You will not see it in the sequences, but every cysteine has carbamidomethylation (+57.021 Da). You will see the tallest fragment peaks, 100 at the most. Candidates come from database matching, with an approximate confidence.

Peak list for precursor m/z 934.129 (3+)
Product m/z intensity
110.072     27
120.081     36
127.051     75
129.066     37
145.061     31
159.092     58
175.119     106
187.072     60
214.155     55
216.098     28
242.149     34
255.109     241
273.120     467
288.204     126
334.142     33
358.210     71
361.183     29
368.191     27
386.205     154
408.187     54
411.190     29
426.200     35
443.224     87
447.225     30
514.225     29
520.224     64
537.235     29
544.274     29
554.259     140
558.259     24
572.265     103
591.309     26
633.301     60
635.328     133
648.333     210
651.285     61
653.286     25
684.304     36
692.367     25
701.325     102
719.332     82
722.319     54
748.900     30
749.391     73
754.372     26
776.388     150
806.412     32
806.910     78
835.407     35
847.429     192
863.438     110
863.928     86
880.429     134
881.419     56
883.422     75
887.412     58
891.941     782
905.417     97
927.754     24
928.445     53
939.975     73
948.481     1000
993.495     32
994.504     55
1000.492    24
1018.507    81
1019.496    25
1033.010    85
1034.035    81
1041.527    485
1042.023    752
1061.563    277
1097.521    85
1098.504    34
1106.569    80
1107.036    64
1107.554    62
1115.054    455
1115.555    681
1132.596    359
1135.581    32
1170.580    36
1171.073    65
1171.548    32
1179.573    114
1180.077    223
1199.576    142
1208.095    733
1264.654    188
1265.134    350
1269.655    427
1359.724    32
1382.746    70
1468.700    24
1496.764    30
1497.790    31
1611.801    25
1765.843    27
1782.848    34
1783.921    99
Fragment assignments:
948.48 → y9
891.94 → y17(2+)
1042.02 → y19(2+) M+1
1208.10 → y22(2+)
1115.56 → y11-NH3
1041.53 → y19(2+)
273.12 → b3
1115.05 → y20(2+)
1269.66 → y12
1132.60 → y11
1061.56 → y10
255.11 → b3-H2O
1180.08 → y21(2+) M+1
648.33 → y6
847.43 → y8
1264.65 → y23(2+)
386.21 → b4
776.39 → y7
1199.58 → y22-NH3(2+)
554.26 → b6-H2O
635.33 → y12(2+)
288.20 → y2
1179.57 → y21(2+)
863.44 → y16(2+)
175.12 → y1
572.27 → b6
701.33 → b7-H2O
905.42 → b8
443.22 → b5
1033.01 → y19-NH3(2+)
719.33 → b7
1018.51 → b9
883.42 → y17-NH3(2+)
127.05 → b2-H2O
939.98 → y18-NH3(2+)
358.21 → a4
1382.75 → y13
1171.07 → y21-NH3(2+)
187.07 → GE internal
159.09 → Imm-W
887.41 → b8-H2O
214.16 → QL-CO internal
928.45 → p-NH3(3+)
120.08 → Imm-F
1170.58 → y21-H2O(2+)
426.20 → b5-NH3
242.15 → QL internal
1782.85 → y17
334.14 → GEF internal
1171.55 → b11-H2O
806.41 → y15(2+)
145.06 → b2
748.90 → y14(2+)
1496.76 → y14
447.23 → LGEF internal
544.27 → a6
216.10 → SQ internal
110.07 → Imm-H
368.19 → b4-H2O
1765.84 → y17-NH3
591.31 → y5
1611.80 → y15
1000.49 → b9-H2O
Putative peptide: GSQLGEFWLGNDNIHALTAQGSSELR [0.99]
Modifications: none
Elemental formula: C121H186N36O41
From protein: Ficolin-1 (FCN1, O00602)
Protein's organism: Homo sapiens
Precursor neutral mass: 2799.365 Da
Order not fixed by the main ion series: G1-S2, S22-E24

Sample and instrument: The sample under study is from Homo sapiens. Fragmentation was carried out by HCD.